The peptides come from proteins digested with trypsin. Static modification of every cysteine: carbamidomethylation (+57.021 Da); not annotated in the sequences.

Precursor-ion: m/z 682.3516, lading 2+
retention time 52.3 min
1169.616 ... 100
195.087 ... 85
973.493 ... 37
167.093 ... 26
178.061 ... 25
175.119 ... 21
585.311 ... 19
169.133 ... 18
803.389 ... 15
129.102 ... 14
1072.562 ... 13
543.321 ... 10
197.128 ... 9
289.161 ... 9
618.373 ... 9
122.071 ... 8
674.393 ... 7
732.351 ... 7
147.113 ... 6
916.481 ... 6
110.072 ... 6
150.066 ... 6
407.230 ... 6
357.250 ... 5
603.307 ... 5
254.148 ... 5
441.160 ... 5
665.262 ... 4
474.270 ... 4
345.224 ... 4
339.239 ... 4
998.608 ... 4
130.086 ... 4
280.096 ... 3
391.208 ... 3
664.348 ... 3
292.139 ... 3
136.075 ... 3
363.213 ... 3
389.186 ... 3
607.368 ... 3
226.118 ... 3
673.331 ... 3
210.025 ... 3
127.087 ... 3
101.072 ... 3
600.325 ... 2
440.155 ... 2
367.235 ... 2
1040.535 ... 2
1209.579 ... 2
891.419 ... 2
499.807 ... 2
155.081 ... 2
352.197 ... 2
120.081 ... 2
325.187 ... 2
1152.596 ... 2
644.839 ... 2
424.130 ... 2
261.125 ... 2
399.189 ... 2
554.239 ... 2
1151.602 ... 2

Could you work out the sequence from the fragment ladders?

In neutral form, the 2+ precursor at m/z 682.3516 has a mass of 1362.689 Da.

Stepping through the y ions from the C-terminus, beginning from water plus a proton (19.018):
y1 175.119: +156.101 = R
y3 345.224: +170.105 = a gap that fits A + V, or G + L/I (order open)
y4 474.270: +129.046 = E
y5 603.307: +129.037 = E
y6 732.351: +129.044 = E
y7 803.389: +71.038 = A
y8 916.481: +113.092 = L/I
y9 973.493: +57.012 = G
y10 1072.562: +99.069 = V
y11 1169.616: +97.054 = P
MH+ - last y ion: 194.08 = a gap that fits G + H (order open)

b ladder, starting at 1.007 for a proton, read from the N-terminus:
b2 195.087: +194.080 = a gap that fits G + H (order open)
b3 292.139: +97.052 = P
b4 391.208: +99.069 = V

Partial sequence: <gap 194.080>PVGLAEEE<gap 170.105>R. L is written for L/I.

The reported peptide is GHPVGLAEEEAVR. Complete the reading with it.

The gap of 194.080 is GH, calculated 194.080.
The gap of 170.105 is AV, calculated 170.106.
Peptide mass: 1362.689 Da (calculated).

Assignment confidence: 99%
Labelled peaks:
  175.119 y1 +R
  345.224 y3 +AV
  474.270 y4 +E
  603.307 y5 +E
  732.351 y6 +E
  803.389 y7 +A
  916.481 y8 +L
  973.493 y9 +G
  1072.562 y10 +V
  1169.616 y11 +P
  585.311 y11²⁺
  195.087 b2 +GH
  292.139 b3 +P
  391.208 b4 +V
  1151.602 y11-H2O
  1152.596 y11-NH3
  644.839 y12-H2O²⁺
  167.093 a2
  363.213 a4
  169.133 int PV-CO
  197.128 int PV
  254.148 int PVG
  367.235 int PVGL
  110.072 imm(H)